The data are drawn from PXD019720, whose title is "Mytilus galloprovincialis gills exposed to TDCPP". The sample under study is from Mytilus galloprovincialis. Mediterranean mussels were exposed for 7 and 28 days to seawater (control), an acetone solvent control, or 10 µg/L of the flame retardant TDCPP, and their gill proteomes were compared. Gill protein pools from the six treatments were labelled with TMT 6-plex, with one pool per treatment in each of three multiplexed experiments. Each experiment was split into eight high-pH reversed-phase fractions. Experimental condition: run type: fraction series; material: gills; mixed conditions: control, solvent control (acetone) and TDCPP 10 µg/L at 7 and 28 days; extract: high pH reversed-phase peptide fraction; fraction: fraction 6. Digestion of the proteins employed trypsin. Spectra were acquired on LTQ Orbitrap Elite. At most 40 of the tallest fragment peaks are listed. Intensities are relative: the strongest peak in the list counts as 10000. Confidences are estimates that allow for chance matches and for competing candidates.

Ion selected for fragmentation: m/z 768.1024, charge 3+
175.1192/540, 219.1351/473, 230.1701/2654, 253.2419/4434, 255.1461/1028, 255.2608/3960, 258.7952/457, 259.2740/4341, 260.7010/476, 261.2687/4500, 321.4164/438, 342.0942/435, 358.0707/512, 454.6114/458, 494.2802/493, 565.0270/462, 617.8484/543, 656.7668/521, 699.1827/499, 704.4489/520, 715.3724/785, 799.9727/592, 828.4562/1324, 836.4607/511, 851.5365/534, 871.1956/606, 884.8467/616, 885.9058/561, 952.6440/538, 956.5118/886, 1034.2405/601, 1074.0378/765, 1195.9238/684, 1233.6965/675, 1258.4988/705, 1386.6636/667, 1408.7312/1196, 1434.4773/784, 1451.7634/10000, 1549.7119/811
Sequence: (tmt)-TYK(tmt)PGGGNIQIVNETPR (90%)
PTMs: a TMT 6/10/11-plex tag on the N-terminus and a TMT 6/10/11-plex tag on K3
Formula: C96[13C]8H170N26[15N]2O30
Calculated monoisotopic mass: 2301.2847 Da
Matched intensity: 37%
Backbone bonds with an ion: 7 of 16
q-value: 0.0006
Order not shown by the fragments: T1-Y2, P4-N8, V12-P16
Matched peaks: y1 175.1192; tag ion 230.1701; y2-NH3 255.1461; b2 494.2802; y6 715.3724; y7 828.4562; b3 851.5365; y8 956.5118; b8 1233.6965; y14 1451.7634